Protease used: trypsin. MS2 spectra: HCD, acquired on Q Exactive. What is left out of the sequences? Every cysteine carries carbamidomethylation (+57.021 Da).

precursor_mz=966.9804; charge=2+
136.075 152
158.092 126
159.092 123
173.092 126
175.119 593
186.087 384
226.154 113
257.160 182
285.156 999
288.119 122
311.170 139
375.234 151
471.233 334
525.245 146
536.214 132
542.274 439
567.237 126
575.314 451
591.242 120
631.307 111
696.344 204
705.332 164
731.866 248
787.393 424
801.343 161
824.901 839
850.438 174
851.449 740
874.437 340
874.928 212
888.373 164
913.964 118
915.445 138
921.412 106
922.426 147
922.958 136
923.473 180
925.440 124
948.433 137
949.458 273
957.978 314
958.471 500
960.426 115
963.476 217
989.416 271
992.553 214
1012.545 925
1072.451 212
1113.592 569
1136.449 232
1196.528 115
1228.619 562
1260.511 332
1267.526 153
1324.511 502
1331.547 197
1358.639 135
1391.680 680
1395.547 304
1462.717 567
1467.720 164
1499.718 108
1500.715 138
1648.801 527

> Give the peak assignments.
b3+ 285.156
y9+ 1012.545
y14++ 824.901
y12+ 1391.680
y1+ 175.119
y10+ 1113.592
y13+ 1462.717
y11+ 1228.619
y14+ 1648.801
precursor-NH3++ 958.471
y5+ 575.314
b5+ 542.274
y7+ 787.393
b2+ 186.087
y15++ 874.437
b4+ 471.233
precursor-H2O++ 957.978
y13++ 731.866
y12++ 696.344
a3+ 257.160
b6+ 705.332
immonium Y 136.075
y3+ 375.234
b5-NH3+ 525.245
b12+ 1358.639
int. WAYD 536.214
a2+ 158.092
immonium W 159.092
int. AES 288.119
int. PK 226.154
b8+ 921.412

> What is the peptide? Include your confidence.
NAVWAYDTPKPDAESIR
Confidence: 99%

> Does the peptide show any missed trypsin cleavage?
None present.

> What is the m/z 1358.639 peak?
The peak at m/z 1358.639 is b12+: the first 12 residues (NAVWAYDTPKPD), charge 1+.

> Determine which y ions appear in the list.
y1, y3, y5, y7, y9, y10, y11, y12, y13, y14 and y15.